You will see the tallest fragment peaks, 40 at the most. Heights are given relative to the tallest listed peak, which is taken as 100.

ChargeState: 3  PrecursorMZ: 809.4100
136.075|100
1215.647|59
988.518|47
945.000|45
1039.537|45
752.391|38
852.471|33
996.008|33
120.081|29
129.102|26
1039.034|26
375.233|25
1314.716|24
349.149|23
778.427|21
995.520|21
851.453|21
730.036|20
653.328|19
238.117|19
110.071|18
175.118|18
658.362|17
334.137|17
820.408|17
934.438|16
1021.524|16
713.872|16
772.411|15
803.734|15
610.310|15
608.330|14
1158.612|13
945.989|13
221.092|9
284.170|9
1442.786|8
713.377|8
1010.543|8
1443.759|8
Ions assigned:
175.118 y1 +R
375.233 y3 +LS
653.328 y5 +YD
752.391 y6 +V
851.453 y7 +V
988.518 y8 +H
1158.612 y10 +GI
1215.647 y11 +G
608.330 y11++
1314.716 y12 +V
1442.786 y13 +Q
778.427 y14++ +L
945.000 y17++ +GEF
995.520 y18++ +T
1039.034 y19++ +S
221.092 b2 +YG
349.149 b3 +Q
713.377 y13-NH3++
334.137 int GEF
110.071 Imm-H
120.081 Imm-F
136.075 Imm-Y
1039.537 y19++ isotope
Sequence: YGQSTGEFLQVGGIHVVYDLSR at M+1 (fairly high, 90%)
Chemical formula: C109H165N29O34
Monoisotopic mass: 2424.2074 Da
Matched intensity: 69%
Source protein: 5'-nucleotidase (NT5E, P21589)
Species: Homo sapiens
Neutral mass: 2425.208 Da (M+1 peak)

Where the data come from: The sample analysed here came from Homo sapiens. For digestion, trypsin was used. Note that fragmentation was by HCD.